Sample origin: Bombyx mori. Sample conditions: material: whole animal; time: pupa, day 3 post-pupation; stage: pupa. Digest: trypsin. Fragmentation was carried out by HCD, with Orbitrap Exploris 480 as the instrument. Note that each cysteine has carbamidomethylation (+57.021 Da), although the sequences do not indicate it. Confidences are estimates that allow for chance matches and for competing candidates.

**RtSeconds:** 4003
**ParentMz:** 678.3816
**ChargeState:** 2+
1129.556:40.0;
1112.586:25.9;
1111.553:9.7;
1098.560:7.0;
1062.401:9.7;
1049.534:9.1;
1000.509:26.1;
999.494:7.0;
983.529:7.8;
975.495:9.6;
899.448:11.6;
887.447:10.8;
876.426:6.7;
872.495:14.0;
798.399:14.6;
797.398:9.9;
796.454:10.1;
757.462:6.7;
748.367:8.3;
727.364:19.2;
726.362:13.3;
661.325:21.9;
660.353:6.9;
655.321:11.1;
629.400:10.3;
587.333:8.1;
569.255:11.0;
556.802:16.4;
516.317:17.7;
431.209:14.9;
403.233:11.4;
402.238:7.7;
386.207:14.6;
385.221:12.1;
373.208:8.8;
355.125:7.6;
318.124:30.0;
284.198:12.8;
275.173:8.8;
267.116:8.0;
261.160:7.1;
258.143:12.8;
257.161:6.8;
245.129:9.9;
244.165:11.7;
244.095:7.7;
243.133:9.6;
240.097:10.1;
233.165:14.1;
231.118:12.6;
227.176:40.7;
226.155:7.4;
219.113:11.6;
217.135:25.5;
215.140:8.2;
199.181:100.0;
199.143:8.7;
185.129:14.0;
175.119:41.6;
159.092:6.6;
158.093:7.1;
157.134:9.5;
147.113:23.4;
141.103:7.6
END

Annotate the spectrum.
147.113 [y1], 199.181 [a2], 227.176 [b2], 257.161 [y2-H2O], 258.143 [y2-NH3], 275.173 [y2], 385.221 [y3-H2O], 386.207 [y3-NH3], 403.233 [y3], 516.317 [y4], 629.400 [y5], 727.364 [b6], 757.462 [y6], 872.495 [y7], 983.529 [y8-NH3]

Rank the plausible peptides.
LLEQDQLLQQK (0.99)
Likely also present: LIETTAAGYRYP, charge 2, m/z 677.85; its peaks: 655.321 [y5], 726.362 [y6], 797.398 [y7], 999.494 [y9]